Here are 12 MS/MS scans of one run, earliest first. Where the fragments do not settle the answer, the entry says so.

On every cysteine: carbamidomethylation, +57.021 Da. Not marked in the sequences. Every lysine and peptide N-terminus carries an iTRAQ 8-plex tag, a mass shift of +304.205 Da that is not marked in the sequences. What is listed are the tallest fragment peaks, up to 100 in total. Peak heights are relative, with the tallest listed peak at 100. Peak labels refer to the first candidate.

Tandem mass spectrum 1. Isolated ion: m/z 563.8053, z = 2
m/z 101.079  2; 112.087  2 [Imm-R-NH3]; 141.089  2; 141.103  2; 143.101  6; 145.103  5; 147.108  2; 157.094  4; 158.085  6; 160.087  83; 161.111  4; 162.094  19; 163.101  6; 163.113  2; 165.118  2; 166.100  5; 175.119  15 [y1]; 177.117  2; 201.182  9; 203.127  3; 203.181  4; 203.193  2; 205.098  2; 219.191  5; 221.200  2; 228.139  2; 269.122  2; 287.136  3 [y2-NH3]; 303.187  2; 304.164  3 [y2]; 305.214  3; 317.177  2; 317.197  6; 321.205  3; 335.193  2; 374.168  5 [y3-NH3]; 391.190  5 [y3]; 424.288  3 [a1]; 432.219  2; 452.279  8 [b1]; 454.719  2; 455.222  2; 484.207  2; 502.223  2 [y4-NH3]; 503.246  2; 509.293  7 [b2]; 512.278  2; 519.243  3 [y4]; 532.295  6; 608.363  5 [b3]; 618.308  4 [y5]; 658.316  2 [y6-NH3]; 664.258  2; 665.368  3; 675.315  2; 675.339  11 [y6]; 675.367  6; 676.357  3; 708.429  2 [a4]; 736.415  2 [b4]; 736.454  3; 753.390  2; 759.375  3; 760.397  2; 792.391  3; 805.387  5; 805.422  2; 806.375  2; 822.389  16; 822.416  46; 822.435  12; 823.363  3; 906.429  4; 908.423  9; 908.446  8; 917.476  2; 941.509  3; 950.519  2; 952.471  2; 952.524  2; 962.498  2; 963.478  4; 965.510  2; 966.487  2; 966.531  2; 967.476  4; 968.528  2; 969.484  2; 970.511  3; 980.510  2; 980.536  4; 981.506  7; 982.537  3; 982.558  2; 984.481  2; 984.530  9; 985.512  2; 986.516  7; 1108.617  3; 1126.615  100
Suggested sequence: FGVQSER
Certainty: 85%
Mods: only the fixed ones | Precursor mass error: -11.1 ppm | Bonds covered: 6 of 6 | Protein: Src substrate cortactin (Cttn, Q60598)

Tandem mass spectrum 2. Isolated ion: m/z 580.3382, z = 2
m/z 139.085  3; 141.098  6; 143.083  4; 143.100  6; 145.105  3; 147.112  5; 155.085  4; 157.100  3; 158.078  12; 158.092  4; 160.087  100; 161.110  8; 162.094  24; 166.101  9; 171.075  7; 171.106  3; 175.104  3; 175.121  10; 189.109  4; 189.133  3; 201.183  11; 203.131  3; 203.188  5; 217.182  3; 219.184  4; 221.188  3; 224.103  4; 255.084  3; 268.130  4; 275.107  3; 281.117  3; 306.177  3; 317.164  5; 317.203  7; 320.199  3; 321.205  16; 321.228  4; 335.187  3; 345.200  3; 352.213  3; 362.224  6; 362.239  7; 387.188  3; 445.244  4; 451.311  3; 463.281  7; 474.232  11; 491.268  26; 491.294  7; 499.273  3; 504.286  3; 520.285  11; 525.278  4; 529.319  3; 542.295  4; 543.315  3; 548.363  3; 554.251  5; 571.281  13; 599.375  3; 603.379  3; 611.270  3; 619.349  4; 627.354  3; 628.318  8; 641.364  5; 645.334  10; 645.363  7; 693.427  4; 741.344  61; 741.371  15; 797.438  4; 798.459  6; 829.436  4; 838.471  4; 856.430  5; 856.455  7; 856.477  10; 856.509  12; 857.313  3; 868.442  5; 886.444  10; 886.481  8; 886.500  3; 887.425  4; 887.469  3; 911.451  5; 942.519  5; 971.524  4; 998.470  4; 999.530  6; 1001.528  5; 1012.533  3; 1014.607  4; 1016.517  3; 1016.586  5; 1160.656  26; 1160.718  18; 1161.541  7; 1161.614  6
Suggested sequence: no reliable match

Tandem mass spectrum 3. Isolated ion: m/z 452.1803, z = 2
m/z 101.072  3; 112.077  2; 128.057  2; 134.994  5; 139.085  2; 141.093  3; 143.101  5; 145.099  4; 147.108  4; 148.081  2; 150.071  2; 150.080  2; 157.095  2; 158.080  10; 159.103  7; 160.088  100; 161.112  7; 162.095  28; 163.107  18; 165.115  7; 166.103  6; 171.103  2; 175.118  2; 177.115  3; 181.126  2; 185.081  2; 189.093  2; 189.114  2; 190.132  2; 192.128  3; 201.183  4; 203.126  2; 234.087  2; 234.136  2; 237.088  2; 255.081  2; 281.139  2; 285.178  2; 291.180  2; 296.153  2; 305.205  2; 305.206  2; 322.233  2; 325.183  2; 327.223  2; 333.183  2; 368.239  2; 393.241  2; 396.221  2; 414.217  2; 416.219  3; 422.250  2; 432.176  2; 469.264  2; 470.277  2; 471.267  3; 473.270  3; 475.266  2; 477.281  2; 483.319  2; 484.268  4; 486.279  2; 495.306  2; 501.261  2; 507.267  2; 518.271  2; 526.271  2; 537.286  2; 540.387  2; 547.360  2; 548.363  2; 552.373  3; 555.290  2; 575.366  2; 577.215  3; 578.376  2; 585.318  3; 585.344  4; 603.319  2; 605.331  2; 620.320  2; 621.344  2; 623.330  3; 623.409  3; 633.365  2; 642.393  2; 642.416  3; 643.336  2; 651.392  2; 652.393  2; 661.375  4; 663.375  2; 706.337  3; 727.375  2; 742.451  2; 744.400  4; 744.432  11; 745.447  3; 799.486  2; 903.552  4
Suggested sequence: not identified

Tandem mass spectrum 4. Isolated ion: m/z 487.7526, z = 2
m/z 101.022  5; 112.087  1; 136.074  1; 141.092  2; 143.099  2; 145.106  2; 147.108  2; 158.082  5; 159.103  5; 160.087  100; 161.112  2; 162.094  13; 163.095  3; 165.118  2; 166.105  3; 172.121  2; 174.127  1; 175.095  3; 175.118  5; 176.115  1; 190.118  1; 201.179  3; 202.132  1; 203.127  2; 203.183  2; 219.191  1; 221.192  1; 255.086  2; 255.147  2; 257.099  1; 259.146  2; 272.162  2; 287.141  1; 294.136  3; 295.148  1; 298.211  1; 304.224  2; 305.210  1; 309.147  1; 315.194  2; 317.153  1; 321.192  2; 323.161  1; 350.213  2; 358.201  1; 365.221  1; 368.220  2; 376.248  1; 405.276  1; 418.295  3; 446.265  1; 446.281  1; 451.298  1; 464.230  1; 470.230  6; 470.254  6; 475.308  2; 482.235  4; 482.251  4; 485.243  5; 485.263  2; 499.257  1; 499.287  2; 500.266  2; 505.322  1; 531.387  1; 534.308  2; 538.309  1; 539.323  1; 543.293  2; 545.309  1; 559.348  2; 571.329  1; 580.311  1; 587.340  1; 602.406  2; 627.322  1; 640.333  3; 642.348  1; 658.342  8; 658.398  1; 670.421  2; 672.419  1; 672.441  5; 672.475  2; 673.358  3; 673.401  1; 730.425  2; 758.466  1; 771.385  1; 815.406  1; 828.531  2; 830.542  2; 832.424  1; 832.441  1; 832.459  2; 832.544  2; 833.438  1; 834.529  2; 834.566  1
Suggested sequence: no reliable match

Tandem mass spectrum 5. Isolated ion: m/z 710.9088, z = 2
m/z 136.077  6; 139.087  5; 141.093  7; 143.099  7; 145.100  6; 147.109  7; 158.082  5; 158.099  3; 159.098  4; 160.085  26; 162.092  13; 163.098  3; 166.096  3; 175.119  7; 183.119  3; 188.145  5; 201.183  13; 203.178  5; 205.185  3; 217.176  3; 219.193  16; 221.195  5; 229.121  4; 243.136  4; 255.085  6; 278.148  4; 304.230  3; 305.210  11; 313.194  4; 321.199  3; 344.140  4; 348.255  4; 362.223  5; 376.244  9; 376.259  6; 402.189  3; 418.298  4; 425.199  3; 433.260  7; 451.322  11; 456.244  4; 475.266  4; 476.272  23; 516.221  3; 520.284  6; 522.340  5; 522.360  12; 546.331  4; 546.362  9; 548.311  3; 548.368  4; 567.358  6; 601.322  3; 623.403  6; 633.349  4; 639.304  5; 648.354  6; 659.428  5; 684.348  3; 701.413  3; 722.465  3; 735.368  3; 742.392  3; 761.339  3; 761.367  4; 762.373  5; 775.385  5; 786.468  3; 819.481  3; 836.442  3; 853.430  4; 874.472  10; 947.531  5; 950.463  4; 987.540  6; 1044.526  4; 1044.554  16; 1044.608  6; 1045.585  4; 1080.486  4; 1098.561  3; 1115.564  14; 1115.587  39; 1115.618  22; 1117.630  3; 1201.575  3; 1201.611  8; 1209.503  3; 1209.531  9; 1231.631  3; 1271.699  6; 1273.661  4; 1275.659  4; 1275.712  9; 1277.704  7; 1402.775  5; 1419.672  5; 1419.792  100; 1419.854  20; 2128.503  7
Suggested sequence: no confident match

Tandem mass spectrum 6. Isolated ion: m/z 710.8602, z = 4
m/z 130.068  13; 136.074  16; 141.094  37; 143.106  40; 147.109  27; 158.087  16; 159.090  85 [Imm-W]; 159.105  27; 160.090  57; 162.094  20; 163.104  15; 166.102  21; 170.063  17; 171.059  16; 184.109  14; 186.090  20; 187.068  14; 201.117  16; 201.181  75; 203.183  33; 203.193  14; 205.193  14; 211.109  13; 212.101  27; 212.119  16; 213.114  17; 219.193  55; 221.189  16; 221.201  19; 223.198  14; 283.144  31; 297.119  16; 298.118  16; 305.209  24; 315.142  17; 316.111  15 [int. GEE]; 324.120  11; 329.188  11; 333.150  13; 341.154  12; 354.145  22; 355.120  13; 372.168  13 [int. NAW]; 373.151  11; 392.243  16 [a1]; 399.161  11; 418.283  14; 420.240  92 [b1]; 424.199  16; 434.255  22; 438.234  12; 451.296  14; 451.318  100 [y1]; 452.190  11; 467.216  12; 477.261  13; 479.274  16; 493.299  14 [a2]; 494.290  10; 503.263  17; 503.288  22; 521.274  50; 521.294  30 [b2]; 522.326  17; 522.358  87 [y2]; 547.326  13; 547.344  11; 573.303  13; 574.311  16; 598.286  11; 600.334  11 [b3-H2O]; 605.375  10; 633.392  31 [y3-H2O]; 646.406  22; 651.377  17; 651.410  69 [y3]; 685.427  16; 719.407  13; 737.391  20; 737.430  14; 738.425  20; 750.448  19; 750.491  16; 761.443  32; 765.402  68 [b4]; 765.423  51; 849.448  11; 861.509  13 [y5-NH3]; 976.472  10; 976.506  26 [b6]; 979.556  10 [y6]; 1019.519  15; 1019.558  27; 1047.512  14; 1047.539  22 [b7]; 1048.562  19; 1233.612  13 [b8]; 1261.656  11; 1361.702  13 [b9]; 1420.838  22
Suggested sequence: DTPFPNAWQGQGEETQVEAK
Certainty: 98%
Mods: only the fixed ones | Precursor mass error: -4.3 ppm | Bonds covered: 11 of 19 | Protein: Adipocyte enhancer-binding protein 1 (Aebp1, Q640N1)

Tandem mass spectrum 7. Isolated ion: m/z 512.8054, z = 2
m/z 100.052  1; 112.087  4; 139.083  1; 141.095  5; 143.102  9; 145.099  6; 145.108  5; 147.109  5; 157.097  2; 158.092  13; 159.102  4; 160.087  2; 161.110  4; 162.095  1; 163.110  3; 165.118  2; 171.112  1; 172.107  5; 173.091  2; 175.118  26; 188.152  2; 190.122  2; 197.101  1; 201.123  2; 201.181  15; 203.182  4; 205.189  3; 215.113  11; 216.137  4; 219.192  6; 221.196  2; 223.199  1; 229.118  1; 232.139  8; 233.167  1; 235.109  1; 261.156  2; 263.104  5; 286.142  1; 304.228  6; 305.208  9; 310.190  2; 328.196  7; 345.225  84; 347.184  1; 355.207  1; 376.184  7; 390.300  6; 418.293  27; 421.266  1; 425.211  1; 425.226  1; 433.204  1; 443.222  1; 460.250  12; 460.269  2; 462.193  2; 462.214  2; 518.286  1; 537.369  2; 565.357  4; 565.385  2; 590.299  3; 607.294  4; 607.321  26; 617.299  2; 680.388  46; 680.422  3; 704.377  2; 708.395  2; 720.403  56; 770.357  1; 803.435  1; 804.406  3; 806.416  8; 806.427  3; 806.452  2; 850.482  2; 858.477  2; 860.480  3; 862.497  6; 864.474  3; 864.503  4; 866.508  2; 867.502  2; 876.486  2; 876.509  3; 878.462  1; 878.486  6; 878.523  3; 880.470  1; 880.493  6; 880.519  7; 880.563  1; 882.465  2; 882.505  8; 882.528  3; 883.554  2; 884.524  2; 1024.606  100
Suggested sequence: none found

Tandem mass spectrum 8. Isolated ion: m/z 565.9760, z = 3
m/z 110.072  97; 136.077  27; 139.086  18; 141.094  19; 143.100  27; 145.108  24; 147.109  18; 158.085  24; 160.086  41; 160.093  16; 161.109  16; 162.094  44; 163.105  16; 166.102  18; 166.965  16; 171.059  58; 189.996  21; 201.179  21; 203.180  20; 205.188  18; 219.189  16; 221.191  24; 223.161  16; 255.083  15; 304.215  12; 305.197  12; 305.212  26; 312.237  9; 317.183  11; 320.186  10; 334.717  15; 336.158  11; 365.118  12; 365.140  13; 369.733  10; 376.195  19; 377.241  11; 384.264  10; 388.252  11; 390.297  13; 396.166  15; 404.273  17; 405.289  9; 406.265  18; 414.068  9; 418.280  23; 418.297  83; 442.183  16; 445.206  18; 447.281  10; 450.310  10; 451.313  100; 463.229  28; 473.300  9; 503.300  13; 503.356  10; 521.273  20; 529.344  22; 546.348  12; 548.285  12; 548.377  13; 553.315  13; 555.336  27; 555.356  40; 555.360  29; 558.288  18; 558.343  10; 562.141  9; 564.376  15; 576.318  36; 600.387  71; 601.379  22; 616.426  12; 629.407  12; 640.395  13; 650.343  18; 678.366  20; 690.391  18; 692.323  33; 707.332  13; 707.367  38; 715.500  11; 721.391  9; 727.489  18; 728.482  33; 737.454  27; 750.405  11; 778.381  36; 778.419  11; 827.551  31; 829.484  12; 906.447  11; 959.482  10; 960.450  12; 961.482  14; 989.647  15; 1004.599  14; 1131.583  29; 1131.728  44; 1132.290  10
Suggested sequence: unknown

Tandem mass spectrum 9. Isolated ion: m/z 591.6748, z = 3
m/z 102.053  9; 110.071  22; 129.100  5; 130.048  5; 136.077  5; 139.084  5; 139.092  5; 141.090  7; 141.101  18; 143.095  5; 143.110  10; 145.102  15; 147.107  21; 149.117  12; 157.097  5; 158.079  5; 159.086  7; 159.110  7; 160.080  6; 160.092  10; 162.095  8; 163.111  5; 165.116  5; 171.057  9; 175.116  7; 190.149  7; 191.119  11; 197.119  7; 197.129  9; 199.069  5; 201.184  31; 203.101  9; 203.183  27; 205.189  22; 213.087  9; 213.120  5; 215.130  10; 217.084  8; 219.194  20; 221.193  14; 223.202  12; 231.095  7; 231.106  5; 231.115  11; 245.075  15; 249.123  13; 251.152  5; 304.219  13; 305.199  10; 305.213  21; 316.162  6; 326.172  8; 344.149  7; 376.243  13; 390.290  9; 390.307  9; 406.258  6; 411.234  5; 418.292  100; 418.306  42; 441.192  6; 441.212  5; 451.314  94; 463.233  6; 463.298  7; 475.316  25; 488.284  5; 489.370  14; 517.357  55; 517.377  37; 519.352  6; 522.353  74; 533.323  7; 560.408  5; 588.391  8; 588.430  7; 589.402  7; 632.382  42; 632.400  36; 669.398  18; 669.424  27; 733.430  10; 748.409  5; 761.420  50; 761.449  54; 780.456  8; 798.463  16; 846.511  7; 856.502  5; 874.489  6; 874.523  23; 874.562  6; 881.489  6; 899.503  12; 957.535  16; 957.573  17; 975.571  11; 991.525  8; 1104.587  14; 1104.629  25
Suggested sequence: no confident match

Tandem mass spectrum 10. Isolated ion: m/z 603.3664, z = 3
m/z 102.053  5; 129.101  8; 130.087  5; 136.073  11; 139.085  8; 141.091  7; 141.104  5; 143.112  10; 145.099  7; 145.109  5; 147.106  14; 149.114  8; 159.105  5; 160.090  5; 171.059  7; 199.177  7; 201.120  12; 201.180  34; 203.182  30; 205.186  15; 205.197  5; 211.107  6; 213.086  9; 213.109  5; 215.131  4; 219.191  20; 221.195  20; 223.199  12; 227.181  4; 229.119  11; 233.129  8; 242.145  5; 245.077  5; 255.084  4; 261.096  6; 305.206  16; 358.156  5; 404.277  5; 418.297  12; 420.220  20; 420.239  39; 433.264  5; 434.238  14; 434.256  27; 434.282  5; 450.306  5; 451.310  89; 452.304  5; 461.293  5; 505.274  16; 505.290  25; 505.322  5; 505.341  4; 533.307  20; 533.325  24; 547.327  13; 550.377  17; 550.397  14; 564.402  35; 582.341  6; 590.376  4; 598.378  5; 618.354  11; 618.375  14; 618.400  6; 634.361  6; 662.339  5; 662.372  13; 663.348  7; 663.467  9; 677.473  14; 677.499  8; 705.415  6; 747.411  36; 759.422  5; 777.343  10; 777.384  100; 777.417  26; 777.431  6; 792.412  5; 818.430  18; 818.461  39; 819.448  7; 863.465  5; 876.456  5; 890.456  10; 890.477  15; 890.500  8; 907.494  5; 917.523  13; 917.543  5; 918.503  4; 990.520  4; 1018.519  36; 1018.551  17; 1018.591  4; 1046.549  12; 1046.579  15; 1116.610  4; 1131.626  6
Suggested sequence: no confident match

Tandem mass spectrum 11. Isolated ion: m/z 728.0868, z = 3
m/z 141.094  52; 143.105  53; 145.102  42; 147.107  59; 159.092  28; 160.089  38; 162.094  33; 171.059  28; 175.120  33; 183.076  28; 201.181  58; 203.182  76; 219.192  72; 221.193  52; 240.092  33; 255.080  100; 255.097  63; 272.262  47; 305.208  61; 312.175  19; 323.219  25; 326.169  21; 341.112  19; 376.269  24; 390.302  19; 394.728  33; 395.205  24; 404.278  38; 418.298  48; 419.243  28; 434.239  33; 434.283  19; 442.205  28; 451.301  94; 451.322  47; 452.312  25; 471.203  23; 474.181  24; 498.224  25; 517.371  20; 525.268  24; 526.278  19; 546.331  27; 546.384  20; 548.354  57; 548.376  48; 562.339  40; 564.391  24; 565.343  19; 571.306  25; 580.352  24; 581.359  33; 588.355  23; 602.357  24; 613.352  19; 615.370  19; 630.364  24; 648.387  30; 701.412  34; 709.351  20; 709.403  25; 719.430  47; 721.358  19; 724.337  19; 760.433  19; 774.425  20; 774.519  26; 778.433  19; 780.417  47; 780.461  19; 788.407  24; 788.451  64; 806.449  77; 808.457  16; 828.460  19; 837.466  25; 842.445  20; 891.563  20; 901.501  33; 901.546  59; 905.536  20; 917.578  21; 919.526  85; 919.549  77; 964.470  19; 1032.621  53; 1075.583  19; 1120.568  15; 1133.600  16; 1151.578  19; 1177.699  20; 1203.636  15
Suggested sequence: no reliable match

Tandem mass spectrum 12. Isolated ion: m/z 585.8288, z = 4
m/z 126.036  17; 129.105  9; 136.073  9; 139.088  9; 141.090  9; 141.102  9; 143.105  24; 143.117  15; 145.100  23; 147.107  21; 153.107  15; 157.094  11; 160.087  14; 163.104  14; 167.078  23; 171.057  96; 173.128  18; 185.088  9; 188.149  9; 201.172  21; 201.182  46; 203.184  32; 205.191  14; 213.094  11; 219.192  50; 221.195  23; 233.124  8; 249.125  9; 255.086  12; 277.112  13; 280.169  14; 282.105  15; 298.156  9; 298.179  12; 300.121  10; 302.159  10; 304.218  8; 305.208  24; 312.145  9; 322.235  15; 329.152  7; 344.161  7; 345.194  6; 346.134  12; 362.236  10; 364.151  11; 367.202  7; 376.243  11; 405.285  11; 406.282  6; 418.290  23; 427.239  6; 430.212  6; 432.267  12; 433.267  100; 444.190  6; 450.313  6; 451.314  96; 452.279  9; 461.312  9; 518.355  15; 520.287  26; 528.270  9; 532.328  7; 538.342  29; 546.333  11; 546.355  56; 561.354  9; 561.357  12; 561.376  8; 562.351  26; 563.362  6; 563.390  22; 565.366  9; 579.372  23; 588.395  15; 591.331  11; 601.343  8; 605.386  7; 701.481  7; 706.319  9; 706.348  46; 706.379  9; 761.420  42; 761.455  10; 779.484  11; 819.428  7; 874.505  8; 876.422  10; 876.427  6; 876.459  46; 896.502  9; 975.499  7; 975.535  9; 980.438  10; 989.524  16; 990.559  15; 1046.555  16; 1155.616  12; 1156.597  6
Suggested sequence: no reliable match

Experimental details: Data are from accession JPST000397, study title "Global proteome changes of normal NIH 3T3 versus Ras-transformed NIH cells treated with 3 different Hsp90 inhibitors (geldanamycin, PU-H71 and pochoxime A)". The sample analysed here came from Mus musculus. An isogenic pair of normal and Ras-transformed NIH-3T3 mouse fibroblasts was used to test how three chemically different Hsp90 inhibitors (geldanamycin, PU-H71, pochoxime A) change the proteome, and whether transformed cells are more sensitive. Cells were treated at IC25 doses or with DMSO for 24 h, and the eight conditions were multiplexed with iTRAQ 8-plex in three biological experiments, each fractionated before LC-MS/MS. Conditions of this sample: material: cultured fibroblast cells; time: 24 h treatment; medium: DMEM with 10% fetal bovine serum; mixed in run: normal NIH-3T3 and Ras-transformed NIH-3T3 cells treated with vehicle (DMSO), geldanamycin, PU-H71 or pochoxime A. Digestion: trypsin. Tandem mass spectra were obtained on TripleTOF 5600.